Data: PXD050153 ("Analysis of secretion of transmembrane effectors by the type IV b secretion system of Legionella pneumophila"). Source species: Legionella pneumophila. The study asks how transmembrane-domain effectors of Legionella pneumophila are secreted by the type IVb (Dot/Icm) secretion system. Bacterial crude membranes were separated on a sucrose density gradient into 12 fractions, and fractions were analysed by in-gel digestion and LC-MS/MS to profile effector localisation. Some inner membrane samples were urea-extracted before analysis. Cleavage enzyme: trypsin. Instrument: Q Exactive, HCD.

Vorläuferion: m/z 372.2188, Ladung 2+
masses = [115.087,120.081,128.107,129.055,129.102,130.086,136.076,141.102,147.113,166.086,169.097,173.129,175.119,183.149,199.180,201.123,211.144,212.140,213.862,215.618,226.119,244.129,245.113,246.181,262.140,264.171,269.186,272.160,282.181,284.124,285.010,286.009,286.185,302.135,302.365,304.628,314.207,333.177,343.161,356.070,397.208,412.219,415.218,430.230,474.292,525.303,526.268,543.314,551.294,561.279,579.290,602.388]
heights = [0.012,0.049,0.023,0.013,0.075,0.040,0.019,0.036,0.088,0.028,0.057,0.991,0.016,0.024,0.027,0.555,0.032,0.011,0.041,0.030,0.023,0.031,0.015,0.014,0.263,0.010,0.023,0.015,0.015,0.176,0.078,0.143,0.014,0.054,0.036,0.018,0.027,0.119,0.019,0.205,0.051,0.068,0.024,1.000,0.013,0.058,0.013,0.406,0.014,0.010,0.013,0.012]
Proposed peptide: SLIPADK [0.99]
Mods: none
Elemental formula: C33H58N8O11
Calculated mass: 742.4225 Da
Precursor error: +0.7 ppm
Cleavages seen: 5 of 6
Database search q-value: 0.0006
Measured neutral mass: 742.423 Da
Residues the ladder does not order: S1-L2
Interpreted peaks: y1 147.113 | y2 262.140 | y3 333.177 | y4 430.230 | y4^2 215.618 | y5 543.314 | y5^2 272.160 | b2 201.123 | b3 314.207 | y1-H2O 129.102 | y1-NH3 130.086 | y2-H2O 244.129 | y2-NH3 245.113 | y4-H2O 412.219 | y5-H2O 525.303 | a2 173.129 | internal PA-CO 141.102 | internal PA 169.097 | internal IP-CO 183.149 | internal IP 211.144 | internal IPA 282.181 | internal PAD 284.124 | internal IPAD 397.208